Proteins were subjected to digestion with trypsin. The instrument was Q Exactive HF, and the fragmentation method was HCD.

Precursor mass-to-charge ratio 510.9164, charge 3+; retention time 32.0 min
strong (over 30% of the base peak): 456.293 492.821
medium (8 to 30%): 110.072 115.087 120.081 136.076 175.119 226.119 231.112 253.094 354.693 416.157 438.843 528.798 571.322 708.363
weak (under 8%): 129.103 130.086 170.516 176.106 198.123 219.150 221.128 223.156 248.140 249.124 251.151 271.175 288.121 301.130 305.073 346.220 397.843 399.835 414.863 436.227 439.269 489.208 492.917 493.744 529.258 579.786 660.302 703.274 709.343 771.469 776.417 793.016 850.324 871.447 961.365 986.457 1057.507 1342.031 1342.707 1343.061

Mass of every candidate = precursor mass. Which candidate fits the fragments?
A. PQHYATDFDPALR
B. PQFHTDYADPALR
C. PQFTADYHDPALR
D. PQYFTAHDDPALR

Candidate C: PQFTADYHDPALR. Ion matches (b and y): 4 for A, 5 for B, 13 for C and 4 for D.

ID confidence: 99%
Peaks accounted for:
- imm. H, 110.07
- imm. F, 120.08
- imm. Y, 136.08
- y(1)+, 175.12
- a(2)+, 198.12
- internal FT-CO, 221.13
- b(2)+, 226.12
- internal FT-H2O, 231.11
- internal FT, 249.12
- internal HD, 253.09
- y(2)-NH3+, 271.18
- internal TAD, 288.12
- internal YH, 301.13
- y(6)++, 354.69
- internal DYH, 416.16
- y(7)++, 436.23
- y(4)-NH3+, 439.27
- y(4)+, 456.29
- y(8)++, 493.74
- y(9)++, 529.26
- y(5)+, 571.32
- y(10)++, 579.79
- b(6)+, 660.30
- y(7)+, 871.45
- y(8)+, 986.46
- y(9)+, 1057.51